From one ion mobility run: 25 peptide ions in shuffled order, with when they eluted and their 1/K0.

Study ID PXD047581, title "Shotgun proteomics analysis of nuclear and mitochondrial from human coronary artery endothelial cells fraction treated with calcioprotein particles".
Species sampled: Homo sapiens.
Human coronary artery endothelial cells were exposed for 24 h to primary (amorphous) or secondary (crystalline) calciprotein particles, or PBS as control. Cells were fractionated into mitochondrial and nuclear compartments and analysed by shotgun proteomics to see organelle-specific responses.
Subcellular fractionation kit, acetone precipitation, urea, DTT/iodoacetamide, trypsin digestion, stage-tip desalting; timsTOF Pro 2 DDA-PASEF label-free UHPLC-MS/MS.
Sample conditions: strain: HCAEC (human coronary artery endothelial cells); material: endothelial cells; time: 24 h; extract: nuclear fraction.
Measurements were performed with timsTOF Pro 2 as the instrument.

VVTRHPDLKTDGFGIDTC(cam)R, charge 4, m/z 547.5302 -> 1/K0 0.852, RT 19.0 min
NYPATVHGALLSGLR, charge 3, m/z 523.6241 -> 1/K0 0.810, RT 27.2 min
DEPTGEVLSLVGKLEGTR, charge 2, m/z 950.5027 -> 1/K0 1.137, RT 46.6 min
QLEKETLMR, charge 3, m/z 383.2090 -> 1/K0 0.732, RT 11.0 min
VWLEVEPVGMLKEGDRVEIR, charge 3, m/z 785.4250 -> 1/K0 1.000, RT 41.1 min
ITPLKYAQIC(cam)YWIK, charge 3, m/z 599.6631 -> 1/K0 0.819, RT 42.0 min
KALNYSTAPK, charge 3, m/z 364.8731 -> 1/K0 0.725, RT 7.1 min
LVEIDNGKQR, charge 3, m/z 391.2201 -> 1/K0 0.747, RT 8.9 min
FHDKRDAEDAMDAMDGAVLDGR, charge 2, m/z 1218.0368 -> 1/K0 1.234, RT 26.2 min
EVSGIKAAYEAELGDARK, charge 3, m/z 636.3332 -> 1/K0 0.910, RT 20.4 min
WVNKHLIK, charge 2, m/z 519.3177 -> 1/K0 0.876, RT 8.8 min
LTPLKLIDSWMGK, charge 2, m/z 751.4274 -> 1/K0 1.064, RT 46.1 min
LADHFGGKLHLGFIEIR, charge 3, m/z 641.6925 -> 1/K0 0.915, RT 35.7 min
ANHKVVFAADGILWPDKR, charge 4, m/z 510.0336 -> 1/K0 0.845, RT 27.8 min
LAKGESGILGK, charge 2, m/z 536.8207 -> 1/K0 0.878, RT 10.3 min
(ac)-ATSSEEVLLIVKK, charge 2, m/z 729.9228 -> 1/K0 1.041, RT 36.4 min
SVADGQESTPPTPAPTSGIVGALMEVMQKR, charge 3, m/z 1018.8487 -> 1/K0 1.194, RT 51.2 min
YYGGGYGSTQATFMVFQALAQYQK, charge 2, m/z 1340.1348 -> 1/K0 1.322, RT 50.9 min
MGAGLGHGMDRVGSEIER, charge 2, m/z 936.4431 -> 1/K0 1.113, RT 18.7 min
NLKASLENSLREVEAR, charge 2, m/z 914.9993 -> 1/K0 1.187, RT 27.9 min
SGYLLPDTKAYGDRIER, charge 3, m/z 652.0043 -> 1/K0 0.949, RT 23.4 min
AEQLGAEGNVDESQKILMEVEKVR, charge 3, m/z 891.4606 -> 1/K0 1.107, RT 36.7 min
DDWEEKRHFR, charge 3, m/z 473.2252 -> 1/K0 0.766, RT 8.7 min
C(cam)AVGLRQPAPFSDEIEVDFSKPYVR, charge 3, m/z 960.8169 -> 1/K0 1.141, RT 40.4 min
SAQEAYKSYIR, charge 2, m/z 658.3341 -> 1/K0 0.949, RT 12.8 min